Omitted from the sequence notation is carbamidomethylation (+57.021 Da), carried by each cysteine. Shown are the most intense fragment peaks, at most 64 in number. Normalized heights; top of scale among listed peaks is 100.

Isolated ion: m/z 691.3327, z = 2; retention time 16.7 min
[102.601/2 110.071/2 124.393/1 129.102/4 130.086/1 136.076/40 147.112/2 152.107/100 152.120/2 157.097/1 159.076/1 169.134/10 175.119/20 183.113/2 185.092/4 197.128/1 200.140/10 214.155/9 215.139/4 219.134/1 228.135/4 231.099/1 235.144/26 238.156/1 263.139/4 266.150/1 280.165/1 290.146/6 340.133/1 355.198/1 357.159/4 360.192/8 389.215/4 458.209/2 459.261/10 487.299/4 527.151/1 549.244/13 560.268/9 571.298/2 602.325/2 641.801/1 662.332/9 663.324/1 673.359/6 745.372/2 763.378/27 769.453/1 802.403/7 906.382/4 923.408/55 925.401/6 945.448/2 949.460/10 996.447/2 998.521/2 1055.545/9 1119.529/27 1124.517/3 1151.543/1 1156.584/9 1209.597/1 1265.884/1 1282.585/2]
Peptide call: VYK[Crotonyl]CTLCVDR
Confidence: 99%
Modifications: crotonylation on K3 | Mass error: -1.6 ppm | Explained intensity: 54% | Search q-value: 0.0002 | Observed mass: 1380.651 Da
Fragment assignments: 923.408 is y7+; 136.076 is Y immonium; 763.378 is y6+; 1119.529 is y8+; 235.144 is a2+; 175.119 is y1+; 549.244 is y4+; 459.261 is b3+; 662.332 is y5+; 560.268 is y8++; 360.192 is int(YK[Crotonyl]); 290.146 is y2+; 215.139 is int(TL); 357.159 is int(K[Crotonyl]C); 906.382 is y7-NH3+; 263.139 is b2+; 389.215 is y3+; 458.209 is int(K[Crotonyl]CT); 1282.585 is y9+; 745.372 is y6-H2O+; 197.128 is int(TL-H2O); 641.801 is y9++

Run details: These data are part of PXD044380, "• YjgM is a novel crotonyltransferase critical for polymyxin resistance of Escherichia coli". Origin (species): Escherichia coli. Recorded for this sample: material: whole-cell protein; genotype: wild type; extract: crotonyl-lysine peptide enrichment. The proteins were cleaved with trypsin. Fragmentation by HCD; spectra measured on Q Exactive.